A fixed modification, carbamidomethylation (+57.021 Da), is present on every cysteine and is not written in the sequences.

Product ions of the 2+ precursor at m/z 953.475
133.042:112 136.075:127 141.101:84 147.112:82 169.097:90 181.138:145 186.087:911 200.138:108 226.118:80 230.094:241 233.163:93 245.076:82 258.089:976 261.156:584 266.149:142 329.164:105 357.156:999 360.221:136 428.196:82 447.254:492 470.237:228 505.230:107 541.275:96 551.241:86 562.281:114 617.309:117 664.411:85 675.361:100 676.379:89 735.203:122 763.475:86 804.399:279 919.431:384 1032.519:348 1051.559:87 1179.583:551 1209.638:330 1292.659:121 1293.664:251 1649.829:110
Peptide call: ANAPCVIFIDELDSVGGK isolated at M+1, 90%
Theoretical neutral mass: 1903.9350 Da | Protein match: ATP-dependent zinc metalloprotease YME1L1 (YME1L1, Q96TA2) | Residues: 429-446 | Measured neutral mass: 1904.935 Da (M+1 peak) | Stretches of unproven order: A1-N2, A3-V6
Peak annotations: {"147.112": "y1", "261.156": "y3", "360.221": "y4", "447.254": "y5", "562.281": "y6", "675.361": "y7", "804.399": "y8", "919.431": "y9", "1032.519": "y10", "1179.583": "y11", "1292.659": "y12", "186.087": "b2", "141.101": "internal AP-CO", "169.097": "internal AP", "230.094": "internal PC-CO", "245.076": "internal DE", "258.089": "internal PC", "357.156": "internal PCV", "428.196": "internal APCV", "470.237": "internal PCVI", "505.230": "internal FIDE", "617.309": "internal PCVIF", "133.042": "immonium C(cam)", "1293.664": "y12+i"}

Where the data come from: Sample: Homo sapiens. Conditions of this sample: strain: HEK293; material: NOX4 co-immunoprecipitate from cell lysate; treatment: bait: anti-NOX4 antibody; mixed: NOX4 overexpressing versus control HEK293 cells; fraction: gel slice 06. The enzyme used for digestion was trypsin. Precursor fragmentation: HCD.